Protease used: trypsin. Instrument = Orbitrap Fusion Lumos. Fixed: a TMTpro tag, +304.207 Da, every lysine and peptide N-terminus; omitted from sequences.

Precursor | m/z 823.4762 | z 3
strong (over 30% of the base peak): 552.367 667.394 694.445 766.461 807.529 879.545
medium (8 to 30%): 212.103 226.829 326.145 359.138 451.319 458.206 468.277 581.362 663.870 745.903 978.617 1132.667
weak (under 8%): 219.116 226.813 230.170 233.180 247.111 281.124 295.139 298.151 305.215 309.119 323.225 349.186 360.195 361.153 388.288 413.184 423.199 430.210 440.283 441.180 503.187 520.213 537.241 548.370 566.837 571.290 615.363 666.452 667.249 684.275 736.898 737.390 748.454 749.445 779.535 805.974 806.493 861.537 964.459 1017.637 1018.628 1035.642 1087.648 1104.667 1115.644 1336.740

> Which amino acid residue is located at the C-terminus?
K = lysine.

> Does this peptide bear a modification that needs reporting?
Yes, it carries oxidation on M10.

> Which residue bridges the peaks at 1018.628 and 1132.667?
Observed difference: 114.039. Matching residue: asparagine (N). Residue mass: 114.043.

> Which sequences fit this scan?
YLLLPNNPNM(ox)VIVDTK
Probability correct: 99%

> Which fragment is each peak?
int(PN) = 212.103; int(M(ox)V-CO) = 219.116; int(M(ox)V) = 247.111; tag ion = 305.215; int(PNN) = 326.145; int(PNM(ox)) = 359.138; int(M(ox)VI) = 360.195; int(NM(ox)V) = 361.153; int(PNNP) = 423.199; y1 = 451.319; int(PNM(ox)V) = 458.206; b1 = 468.277; int(PNNPN) = 537.241; y2 = 552.367; int(PNM(ox)VI) = 571.290; b2 = 581.362; a3 = 666.452; y3 = 667.394; int(PNNPNM(ox)) = 684.275; b3 = 694.445; y4-H2O = 748.454; y4 = 766.461; a4 = 779.535; b4 = 807.529; y5-H2O = 861.537; y5 = 879.545; y6 = 978.617; b6 = 1018.628; a7 = 1104.667; b7-NH3 = 1115.644; b7 = 1132.667; y9 = 1336.740

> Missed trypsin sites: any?
There are none.

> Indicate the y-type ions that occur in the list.
y1, y2, y3, y4, y5, y6 and y9.